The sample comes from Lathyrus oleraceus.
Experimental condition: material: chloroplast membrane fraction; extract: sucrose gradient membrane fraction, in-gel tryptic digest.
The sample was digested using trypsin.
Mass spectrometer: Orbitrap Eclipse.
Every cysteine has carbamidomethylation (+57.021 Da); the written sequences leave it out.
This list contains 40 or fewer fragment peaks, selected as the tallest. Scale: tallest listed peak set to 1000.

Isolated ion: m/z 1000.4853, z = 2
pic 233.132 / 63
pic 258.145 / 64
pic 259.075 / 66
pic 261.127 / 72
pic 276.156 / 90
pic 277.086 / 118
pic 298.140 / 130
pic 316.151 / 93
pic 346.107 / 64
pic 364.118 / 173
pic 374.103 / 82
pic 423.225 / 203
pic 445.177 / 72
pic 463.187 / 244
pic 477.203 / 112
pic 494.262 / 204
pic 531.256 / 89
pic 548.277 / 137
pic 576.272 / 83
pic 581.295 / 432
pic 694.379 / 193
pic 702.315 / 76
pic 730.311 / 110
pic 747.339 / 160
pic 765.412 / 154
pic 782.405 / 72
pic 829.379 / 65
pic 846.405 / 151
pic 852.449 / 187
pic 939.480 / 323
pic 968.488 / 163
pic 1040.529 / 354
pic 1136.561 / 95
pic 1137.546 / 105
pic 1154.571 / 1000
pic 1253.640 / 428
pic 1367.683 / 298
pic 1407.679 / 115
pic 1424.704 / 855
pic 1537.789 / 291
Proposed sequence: VSEM(ox)LGNVNTSSALSAFEK (prob. 0.99)
Modified residues: oxidation on M4
Molecular formula: C84H138N22O32S
Mass error: -0.4 ppm
Share of listed intensity explained: 97%
Bonds covered: 15 of 18
Taxon: Pisum sativum
Precursor neutral mass: 1998.956 Da
Peaks accounted for: 233.132: internal M(ox)L-CO, 258.145: y2-H2O, 259.075: internal EM(ox)-H2O, 261.127: internal M(ox)L, 276.156: y2, 277.086: internal EM(ox), 298.140: b3-H2O, 316.151: b3, 346.107: internal SEM(ox)-H2O, 364.118: internal SEM(ox), 423.225: y3, 445.177: b4-H2O, 463.187: b4, 477.203: internal SEM(ox)L, 494.262: y4, 548.277: a5, 576.272: b5, 581.295: y5, 694.379: y6, 730.311: b7-NH3, 747.339: b7, 765.412: y7, 782.405: b8-CH4SO, 829.379: b8-NH3, 846.405: b8, 852.449: y8, 939.480: y9, 968.488: precursor-CH4SO²⁺, 1040.529: y10, 1136.561: y11-H2O, 1137.546: y11-NH3, 1154.571: y11, 1253.640: y12, 1367.683: y13, 1407.679: y14-NH3, 1424.704: y14, 1537.789: y15